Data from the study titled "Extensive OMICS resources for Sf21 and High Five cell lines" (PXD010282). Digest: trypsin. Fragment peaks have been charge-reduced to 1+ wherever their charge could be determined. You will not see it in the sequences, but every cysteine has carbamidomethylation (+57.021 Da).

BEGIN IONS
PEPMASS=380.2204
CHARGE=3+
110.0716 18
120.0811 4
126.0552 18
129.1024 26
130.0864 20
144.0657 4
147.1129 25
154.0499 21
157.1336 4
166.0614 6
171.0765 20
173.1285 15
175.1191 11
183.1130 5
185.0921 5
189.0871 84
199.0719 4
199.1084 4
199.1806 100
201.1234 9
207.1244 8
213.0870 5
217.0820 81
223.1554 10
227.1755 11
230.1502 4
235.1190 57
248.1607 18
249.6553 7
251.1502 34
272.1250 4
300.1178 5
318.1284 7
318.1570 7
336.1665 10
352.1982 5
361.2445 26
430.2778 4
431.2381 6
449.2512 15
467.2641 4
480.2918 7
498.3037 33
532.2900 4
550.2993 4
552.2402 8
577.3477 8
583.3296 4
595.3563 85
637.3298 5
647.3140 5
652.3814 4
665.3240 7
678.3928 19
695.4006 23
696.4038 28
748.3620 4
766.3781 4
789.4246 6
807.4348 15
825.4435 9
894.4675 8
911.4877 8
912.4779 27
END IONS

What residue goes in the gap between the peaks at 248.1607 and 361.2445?
A gap of 113.0838 fits leucine or isoleucine (L/I), residue mass 113.0841.

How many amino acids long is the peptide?
A total of 10 residues.

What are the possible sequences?
  IISETPHLTK	99%

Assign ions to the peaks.
imm H (110.0716), y1-H2O (129.1024), y1-NH3 (130.0864), y1 (147.1129), int. IS-CO (173.1285), int. IS-H2O (183.1130), int. SE-CO (189.0871), int. SE-H2O (199.0719), int. TP (199.1084), a2 (199.1806), int. IS (201.1234), int. PH-CO (207.1244), int. SE (217.0820), int. HL-CO (223.1554), b2 (227.1755), y2-H2O (230.1502), int. PH (235.1190), y2 (248.1607), y4(2+) (249.6553), int. HL (251.1502), int. SET-H2O (300.1178), int. SET (318.1284), int. TPH-H2O (318.1570), int. TPH (336.1665), int. HLT (352.1982), y3 (361.2445), int. TPHL (449.2512), y4-H2O (480.2918), y4 (498.3037), y5-H2O (577.3477), y5 (595.3563), y6-H2O (678.3928), y6 (696.4038), y7-H2O (807.4348), y7 (825.4435), y8-H2O (894.4675), y8 (912.4779)

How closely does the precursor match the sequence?
The theoretical m/z is 380.2204, which gives an error of 0.0 ppm.

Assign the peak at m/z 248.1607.
m/z 248.1607 = y2; the last 2 residues (TK), charge 1+.